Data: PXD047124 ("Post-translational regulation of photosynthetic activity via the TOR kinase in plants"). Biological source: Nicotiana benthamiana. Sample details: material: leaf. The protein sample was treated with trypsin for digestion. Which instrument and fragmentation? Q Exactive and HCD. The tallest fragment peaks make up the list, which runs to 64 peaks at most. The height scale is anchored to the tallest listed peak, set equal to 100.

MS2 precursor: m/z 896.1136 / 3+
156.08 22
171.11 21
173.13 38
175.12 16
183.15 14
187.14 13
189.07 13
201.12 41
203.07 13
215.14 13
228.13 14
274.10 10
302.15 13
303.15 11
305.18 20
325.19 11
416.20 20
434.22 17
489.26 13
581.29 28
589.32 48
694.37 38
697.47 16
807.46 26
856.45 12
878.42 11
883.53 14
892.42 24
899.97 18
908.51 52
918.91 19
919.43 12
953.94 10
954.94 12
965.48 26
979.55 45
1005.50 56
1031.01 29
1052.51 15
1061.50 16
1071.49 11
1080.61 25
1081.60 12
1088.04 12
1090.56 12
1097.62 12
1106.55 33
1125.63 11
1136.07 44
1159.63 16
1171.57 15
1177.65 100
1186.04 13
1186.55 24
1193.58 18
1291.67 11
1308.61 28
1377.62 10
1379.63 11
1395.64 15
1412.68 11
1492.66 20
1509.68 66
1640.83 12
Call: TGDAIRDYLTSDSNPTATILFEGTK [99%]
Calculated monoisotopic mass: 2685.3134 Da | Bond coverage: 16 of 24 | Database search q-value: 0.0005 | Order not shown by the fragments: T1-D3, A4-Y8, G23-K25
Annotated peaks:
187.14	int LT-CO
203.07	int SD
215.14	int LT
274.10	b3
305.18	y3
434.22	y4
581.29	y5
589.32	y11^2
694.37	y6
807.46	y7
892.42	b8
908.51	y8
979.55	y9
1005.50	b9
1080.61	y10
1106.55	b10
1159.63	y11-H2O
1177.65	y11
1193.58	b11
1291.67	y12
1308.61	b12
1377.62	b13-H2O
1395.64	b13
1492.66	b14-NH3
1509.68	b14